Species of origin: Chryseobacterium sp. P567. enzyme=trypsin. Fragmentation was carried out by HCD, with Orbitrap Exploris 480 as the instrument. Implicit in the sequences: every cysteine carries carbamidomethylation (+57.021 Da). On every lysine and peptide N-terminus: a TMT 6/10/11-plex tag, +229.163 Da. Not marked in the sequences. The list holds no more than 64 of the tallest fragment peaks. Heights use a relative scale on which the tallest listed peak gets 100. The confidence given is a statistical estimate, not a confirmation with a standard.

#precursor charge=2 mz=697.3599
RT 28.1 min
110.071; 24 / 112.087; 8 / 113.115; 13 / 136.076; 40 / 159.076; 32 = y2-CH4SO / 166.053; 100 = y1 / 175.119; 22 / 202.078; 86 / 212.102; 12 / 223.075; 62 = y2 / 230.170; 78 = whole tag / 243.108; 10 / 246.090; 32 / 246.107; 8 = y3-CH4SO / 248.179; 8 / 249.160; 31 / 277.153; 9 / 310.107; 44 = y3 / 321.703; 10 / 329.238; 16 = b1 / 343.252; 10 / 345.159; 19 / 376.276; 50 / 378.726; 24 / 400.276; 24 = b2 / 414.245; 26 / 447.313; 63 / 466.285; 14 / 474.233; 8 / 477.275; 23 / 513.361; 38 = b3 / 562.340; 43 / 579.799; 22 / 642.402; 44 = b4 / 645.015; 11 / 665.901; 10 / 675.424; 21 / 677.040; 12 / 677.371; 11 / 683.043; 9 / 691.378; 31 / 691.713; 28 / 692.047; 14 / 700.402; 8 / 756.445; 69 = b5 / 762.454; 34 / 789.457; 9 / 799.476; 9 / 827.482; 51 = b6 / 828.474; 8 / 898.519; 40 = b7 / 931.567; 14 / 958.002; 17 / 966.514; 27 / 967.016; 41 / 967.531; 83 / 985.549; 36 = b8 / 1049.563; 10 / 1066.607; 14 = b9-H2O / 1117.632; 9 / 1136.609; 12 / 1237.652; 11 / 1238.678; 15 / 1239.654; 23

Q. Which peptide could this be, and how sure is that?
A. VALENAASVSGM[Oxidation]
Confidence: 99%
Other contenders: none in contention

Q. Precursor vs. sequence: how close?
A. The calculated value is m/z 697.3634, and the resulting error is -5.0 ppm.

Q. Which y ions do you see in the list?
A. y1, y2 and y3.

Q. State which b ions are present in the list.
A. b1, b2, b3, b4, b5, b6, b7 and b8.

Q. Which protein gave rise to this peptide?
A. Chaperonin GroEL (groL, A0AAD0YWA6, Chryseobacterium indologenes), residues 502 to 513; number of other genes with the same peptide: 2.